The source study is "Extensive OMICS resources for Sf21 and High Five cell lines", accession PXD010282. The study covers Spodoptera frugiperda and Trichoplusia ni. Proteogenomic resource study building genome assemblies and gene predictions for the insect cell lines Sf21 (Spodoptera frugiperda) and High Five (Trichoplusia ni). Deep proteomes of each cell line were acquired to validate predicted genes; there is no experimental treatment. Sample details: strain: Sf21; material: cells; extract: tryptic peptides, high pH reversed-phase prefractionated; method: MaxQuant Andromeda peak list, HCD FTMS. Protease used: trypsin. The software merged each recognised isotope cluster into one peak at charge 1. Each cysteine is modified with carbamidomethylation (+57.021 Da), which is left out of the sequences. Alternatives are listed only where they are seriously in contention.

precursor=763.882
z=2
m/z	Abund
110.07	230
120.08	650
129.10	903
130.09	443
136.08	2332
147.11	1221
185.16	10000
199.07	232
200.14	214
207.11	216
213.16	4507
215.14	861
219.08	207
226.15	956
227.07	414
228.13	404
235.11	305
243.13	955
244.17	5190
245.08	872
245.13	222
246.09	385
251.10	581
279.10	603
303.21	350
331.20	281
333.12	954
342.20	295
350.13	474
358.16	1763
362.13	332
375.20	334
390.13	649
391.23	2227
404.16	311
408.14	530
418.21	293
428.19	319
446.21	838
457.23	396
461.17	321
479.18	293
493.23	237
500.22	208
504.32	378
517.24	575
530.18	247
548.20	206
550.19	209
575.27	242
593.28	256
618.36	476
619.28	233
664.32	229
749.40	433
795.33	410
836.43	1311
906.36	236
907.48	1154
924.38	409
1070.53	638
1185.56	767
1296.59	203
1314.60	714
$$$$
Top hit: VLEDYASMNLFPK (prob. 99%)
Elemental formula: C70H107N15O21S
Theoretical neutral mass: 1525.7487 Da
Intensity explained: 83%
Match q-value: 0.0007
Measured neutral mass: 1525.749 Da
Peptide ends: one end was not made by the enzyme
Order taken from the database: V1-L2, Y5-A6
Annotated peaks: Imm-F (120.08) | y1-H2O (129.10) | y1-NH3 (130.09) | Imm-Y (136.08) | y1 (147.11) | a2 (185.16) | int NL-CO (200.14) | int YA-CO (207.11) | b2 (213.16) | int LE-CO (215.14) | int SM (219.08) | y2-H2O (226.15) | int ED-H2O (227.07) | int NL (228.13) | int YA (235.11) | int LE (243.13) | y2 (244.17) | int ED (245.08) | int FP (245.13) | int MN (246.09) | int DY-CO (251.10) | int DY (279.10) | int SMN (333.12) | b3 (342.20) | int DYA (350.13) | y6^2 (375.20) | int EDY-H2O (390.13) | y3 (391.23) | int ASMN (404.16) | int EDY (408.14) | int SMNL (446.21) | b4 (457.23) | int EDYA (479.18) | y4 (504.32) | y5 (618.36) | y6 (749.40) | y7 (836.43) | y9 (1070.53) | y10 (1185.56) | y11-H2O (1296.59) | y11 (1314.60)